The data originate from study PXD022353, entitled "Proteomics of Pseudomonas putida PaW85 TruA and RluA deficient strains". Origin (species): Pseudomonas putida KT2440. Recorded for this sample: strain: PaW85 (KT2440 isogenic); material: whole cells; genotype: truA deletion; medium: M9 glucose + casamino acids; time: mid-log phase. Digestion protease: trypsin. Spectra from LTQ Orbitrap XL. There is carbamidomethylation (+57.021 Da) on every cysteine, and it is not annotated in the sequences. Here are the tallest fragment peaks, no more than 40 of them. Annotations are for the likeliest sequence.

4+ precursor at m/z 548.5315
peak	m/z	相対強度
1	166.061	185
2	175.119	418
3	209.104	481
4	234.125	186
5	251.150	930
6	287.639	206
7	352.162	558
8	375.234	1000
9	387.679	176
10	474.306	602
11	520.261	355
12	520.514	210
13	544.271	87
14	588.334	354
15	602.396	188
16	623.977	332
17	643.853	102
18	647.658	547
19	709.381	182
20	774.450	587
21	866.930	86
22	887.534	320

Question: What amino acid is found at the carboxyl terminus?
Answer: Arginine, R.

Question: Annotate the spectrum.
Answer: 175.12 [y1], 209.10 [internal HA], 251.15 [b2], 287.64 [b5(2+)], 352.16 [b6(2+)], 375.23 [y3], 387.68 [b7(2+)], 474.31 [y4], 520.26 [y18(4+)], 520.51 [y18(4+)+i], 544.27 [parent-NH3(4+)], 588.33 [y10(2+)], 602.40 [y5], 623.98 [y16(3+)], 643.85 [y11-NH3(2+)], 647.66 [y17(3+)], 709.38 [y12(2+)], 774.45 [y7], 866.93 [y15(2+)], 887.53 [y8]

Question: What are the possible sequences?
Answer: LHAHDEANQCKIGDKVSIR
Match confidence: 99%